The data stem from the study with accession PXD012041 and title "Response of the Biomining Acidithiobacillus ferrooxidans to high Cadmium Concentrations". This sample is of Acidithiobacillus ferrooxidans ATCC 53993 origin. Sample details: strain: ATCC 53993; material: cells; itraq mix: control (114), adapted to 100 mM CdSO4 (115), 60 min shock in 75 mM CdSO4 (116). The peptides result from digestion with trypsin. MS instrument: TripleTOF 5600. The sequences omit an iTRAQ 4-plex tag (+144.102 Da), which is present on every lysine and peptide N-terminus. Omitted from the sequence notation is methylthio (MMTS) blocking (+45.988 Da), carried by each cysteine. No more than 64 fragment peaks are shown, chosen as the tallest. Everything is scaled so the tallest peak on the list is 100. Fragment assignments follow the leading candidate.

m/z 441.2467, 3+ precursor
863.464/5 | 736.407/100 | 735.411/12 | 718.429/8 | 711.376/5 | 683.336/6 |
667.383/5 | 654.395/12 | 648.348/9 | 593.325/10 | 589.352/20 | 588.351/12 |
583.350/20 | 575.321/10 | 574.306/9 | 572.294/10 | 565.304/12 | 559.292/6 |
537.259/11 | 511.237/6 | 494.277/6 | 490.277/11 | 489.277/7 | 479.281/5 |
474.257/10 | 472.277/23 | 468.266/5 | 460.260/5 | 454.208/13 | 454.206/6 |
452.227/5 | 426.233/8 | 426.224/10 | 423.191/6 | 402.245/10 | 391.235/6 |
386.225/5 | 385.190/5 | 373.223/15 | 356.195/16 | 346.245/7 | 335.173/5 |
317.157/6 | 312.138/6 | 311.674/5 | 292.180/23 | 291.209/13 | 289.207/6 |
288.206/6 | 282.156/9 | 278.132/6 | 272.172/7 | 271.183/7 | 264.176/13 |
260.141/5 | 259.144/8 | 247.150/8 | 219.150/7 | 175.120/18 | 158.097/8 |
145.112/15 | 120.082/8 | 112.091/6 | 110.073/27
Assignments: y1 175.12, y3 373.22, y5 583.35, y5++ 292.18, y6 654.40, b1 260.14, b2 317.16, b3 454.21, b4++ 278.13, b10++ 574.31, y2-NH3 259.14, y3-NH3 356.20, b4-H2O 537.26, b10-H2O++ 565.30, a3 426.22, immonium H 110.07
Leading candidate: DGHTLAPLPTR
Reliability: 0.99
Runners-up: none in contention
Modified residues: only the fixed ones | Calculated monoisotopic mass: 1320.7272 Da | Matched intensity: 30% | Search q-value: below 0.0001 | Protein: Phosphomannomutase (DN052_02270, A0A2W1KKL4) | Protein positions: 340-350 | Protein's organism: Acidithiobacillus ferrooxidans | Neutral mass: 1320.718 Da